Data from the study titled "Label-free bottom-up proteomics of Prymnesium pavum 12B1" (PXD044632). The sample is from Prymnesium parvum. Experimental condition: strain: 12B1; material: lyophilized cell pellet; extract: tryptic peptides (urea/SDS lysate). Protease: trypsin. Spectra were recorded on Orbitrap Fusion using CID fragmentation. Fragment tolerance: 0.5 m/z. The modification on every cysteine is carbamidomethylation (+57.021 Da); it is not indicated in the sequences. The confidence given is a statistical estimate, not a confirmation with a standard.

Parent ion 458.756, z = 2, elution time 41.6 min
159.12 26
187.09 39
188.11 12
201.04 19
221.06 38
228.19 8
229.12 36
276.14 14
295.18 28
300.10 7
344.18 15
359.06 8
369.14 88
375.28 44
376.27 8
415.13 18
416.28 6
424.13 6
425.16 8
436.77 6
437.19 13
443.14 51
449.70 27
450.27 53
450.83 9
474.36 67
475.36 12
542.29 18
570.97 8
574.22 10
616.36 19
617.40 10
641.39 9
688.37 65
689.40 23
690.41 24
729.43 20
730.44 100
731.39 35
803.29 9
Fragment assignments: 474.36 (y4) | 688.37 (y6) | 443.14 (b4) | 375.28 (y3) | 229.12 (b2) | 449.70 (parent-H2O++) | 689.40 (y6 iso1) | 201.04 (a2) | 542.29 (b5) | 344.18 (b3) | 276.14 (y2) | 475.36 (y4 iso1) | 641.39 (b6) | 803.29 (y7) | 376.27 (y3 iso1) | 425.16 (b4-H2O)
Peptide call: IDDVVVTR (prob. 0.99)
Elemental formula: C39H69N11O14 | Calculated mass: 915.5025 Da | Intensity explained: 42% | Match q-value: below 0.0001 | Taxon: Prymnesium parvum | Order not fixed by the main ion series: T7-R8